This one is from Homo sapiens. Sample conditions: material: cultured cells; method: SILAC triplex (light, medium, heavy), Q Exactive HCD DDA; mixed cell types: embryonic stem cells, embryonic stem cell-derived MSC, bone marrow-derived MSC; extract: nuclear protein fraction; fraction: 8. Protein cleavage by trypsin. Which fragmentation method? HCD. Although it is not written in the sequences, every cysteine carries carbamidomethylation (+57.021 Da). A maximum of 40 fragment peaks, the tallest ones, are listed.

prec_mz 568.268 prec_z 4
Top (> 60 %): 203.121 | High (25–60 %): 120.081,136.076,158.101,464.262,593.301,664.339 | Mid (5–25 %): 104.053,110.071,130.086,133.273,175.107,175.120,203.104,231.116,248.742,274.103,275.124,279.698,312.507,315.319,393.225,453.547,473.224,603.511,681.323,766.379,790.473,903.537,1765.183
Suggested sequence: MVSSYLVHHGYCATAEAFAR
P(correct): 90%
PTMs: only the fixed ones; Molecular formula: C100H148N28O29S2; Monoisotopic mass: 2269.0408 Da; Intensity explained: 62%; Cleavages seen: 7 of 19; From protein: Ran-binding protein 9 (RANBP9, Q96S59); Protein positions: 372-391; Taxon: Homo sapiens
Peaks accounted for: imm(M) (104.053); imm(H) (110.071); imm(F) (120.081); imm(Y) (136.076); y1 (175.120); a2 (203.121); b2 (231.116); internal-HH (275.124); y3 (393.225); y4 (464.262); y5 (593.301); y6 (664.339); b6 (681.323)